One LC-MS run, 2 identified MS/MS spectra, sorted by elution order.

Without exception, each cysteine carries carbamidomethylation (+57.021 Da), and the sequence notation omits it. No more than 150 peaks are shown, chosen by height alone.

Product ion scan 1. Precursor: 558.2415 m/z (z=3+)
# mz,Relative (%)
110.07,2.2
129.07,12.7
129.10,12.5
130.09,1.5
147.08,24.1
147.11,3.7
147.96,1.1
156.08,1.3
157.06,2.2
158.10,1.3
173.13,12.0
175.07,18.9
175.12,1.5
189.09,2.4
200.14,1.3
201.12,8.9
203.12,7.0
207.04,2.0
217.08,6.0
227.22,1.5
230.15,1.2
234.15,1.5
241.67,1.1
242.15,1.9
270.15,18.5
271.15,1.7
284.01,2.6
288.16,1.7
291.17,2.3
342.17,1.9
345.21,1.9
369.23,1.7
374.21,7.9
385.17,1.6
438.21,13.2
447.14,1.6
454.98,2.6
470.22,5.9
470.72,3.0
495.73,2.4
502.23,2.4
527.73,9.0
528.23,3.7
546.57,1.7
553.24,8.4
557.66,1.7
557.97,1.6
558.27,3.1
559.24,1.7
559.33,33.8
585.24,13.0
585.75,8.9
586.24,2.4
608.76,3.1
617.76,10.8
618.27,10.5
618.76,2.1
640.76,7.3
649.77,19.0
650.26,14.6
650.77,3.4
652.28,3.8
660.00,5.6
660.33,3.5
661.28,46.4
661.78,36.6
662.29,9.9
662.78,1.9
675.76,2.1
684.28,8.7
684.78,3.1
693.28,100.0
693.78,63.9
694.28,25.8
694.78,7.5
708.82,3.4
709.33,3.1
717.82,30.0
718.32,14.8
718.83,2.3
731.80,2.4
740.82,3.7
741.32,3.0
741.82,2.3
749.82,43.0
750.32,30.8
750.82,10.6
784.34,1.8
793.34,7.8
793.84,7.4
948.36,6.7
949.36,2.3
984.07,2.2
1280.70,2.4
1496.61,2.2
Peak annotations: 129.10 y1-H2O; 130.09 y1-NH3; 147.08 a2; 147.11 y1; 157.06 b2-H2O; 173.13 int(SL-CO); 175.07 b2; 189.09 int(SE-CO); 201.12 int(SL); 217.08 int(SE); 234.15 y2; 270.15 b3-H2O; 288.16 b3; 291.17 y3; 374.21 y4-CH4SO; 438.21 y4; 447.14 int(SEDD); 470.22 y8^2+; 470.72 y8^2+ isotope; 495.73 y9-CH4SO^2+; 527.73 y9^2+; 528.23 y9^2+ isotope; 553.24 y10-CH4SO^2+; 585.24 y10^2+; 585.75 y10^2+ isotope; 617.76 y11-CH4SO^2+; 618.27 y11-CH4SO^2+ isotope; 640.76 y11-H2O^2+; 649.77 y11^2+; 650.26 y11^2+ isotope; 650.77 y11^2+ 2nd isotope; 661.28 y12-CH4SO^2+; 661.78 y12-CH4SO^2+ isotope; 662.29 y12-CH4SO^2+ 2nd isotope; 684.28 y12-H2O^2+; 684.78 y12-H2O^2+ isotope; 693.28 y12^2+; 693.78 y12^2+ isotope; 694.28 y12^2+ 2nd isotope; 694.78 y12^2+ 3rd isotope; 717.82 y13-CH4SO^2+; 718.32 y13-CH4SO^2+ isotope; 718.83 y13-CH4SO^2+ 2nd isotope; 740.82 y13-H2O^2+; 741.32 y13-H2O^2+ isotope; 741.82 y13-H2O^2+ 2nd isotope; 749.82 y13^2+; 750.32 y13^2+ isotope; 750.82 y13^2+ 2nd isotope; 784.34 y14-H2O^2+; 793.34 y14^2+; 793.84 y14^2+ isotope
Leading candidate: SSLSEDDTERDM[+15.9949]GSK (confident, 99%)

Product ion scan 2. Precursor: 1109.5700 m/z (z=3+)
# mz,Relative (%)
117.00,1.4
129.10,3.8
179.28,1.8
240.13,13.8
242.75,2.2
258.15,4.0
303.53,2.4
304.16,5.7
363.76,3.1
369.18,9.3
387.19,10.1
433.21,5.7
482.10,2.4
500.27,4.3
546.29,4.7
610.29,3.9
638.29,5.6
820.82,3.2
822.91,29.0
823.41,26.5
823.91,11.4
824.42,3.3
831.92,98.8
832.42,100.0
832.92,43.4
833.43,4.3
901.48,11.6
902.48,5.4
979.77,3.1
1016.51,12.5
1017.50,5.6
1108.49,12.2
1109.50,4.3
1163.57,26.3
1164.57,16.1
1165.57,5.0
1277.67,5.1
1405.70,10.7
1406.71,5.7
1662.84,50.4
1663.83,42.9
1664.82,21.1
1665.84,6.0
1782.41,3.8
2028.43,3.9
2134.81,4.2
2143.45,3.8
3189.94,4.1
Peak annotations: 240.13 int(EK-H2O); 258.15 int(EK); 304.16 y2; 369.18 int(EEK-H2O); 387.19 int(EEK); 433.21 y3; 500.27 int(EKEI); 546.29 y4; 822.91 y13-H2O^2+; 823.41 y13-H2O^2+ isotope; 823.91 y13-H2O^2+ 2nd isotope; 831.92 y13^2+; 832.42 y13^2+ isotope; 832.92 y13^2+ 2nd isotope; 833.43 y13^2+ 3rd isotope; 901.48 y7; 902.48 y7 isotope; 1016.51 y8; 1163.57 y9; 1164.57 y9 isotope; 1165.57 y9 2nd isotope; 1405.70 y11; 1406.71 y11 isotope; 1662.84 y13; 1663.83 y13 isotope; 1664.82 y13 2nd isotope; 1665.84 y13 3rd isotope
Leading candidate: [+42.0106]-AEEKYIKGPSLSYREKEIFDNQLLEER (probable, 90%)

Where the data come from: Organism: Homo sapiens. Peptides were fragmented with HCD.